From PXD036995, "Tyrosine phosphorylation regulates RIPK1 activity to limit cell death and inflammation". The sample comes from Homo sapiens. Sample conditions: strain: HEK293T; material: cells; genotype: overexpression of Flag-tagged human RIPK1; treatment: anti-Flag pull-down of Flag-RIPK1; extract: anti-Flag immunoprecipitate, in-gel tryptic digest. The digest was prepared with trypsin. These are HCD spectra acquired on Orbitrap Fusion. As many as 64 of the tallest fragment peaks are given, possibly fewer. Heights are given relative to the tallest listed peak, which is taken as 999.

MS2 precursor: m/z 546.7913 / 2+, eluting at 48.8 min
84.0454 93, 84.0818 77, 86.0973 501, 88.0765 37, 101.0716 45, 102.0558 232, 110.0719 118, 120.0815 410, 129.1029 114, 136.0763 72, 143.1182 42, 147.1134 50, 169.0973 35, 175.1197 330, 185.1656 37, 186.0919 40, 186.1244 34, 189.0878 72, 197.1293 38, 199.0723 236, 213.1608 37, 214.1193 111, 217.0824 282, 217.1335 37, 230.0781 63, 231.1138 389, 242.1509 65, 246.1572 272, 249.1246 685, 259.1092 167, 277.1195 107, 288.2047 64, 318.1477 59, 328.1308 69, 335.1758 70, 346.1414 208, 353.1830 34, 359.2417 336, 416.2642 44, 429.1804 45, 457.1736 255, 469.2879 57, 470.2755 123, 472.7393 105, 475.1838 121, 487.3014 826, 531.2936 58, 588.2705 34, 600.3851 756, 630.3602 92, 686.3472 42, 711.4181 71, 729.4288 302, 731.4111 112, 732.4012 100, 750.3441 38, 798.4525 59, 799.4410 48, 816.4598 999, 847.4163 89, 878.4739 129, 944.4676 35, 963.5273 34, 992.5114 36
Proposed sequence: EFSEIQLAR
ID confidence: 99%
Mods: none; Monoisotopic mass: 1091.5611 Da; Mass error: +6.3 ppm; Intensity explained: 74%; Bond coverage: 8 of 8; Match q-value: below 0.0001; Protein match: Monofunctional C1-tetrahydrofolate synthase, mitochondrial (MTHFD1L, Q6UB35); Precursor neutral mass: 1091.568 Da
Labelled peaks:
84.0454 → imm E-H2O
86.0973 → imm L/I
101.0716 → imm Q
102.0558 → a1
120.0815 → imm F
175.1197 → y1
189.0878 → internal SE-CO
199.0723 → internal SE-H2O
217.0824 → internal SE
242.1509 → internal IQ
246.1572 → y2
249.1246 → a2
259.1092 → b2-H2O
277.1195 → b2
346.1414 → b3-H2O
359.2417 → y3
469.2879 → y4-H2O
470.2755 → y4-NH3
475.1838 → b4-H2O
487.3014 → y4
588.2705 → b5-H2O
600.3851 → y5
711.4181 → y6-H2O
729.4288 → y6
798.4525 → y7-H2O
799.4410 → y7-NH3
816.4598 → y7
847.4163 → b7
963.5273 → y8
Likely interfering peptide: VNFTVDQIR (2+, m/z 546.30): b2 214.1193, y2 288.2047, y3 416.2642, y4 531.2936, y5 630.3602, y6 731.4111, y7 878.4739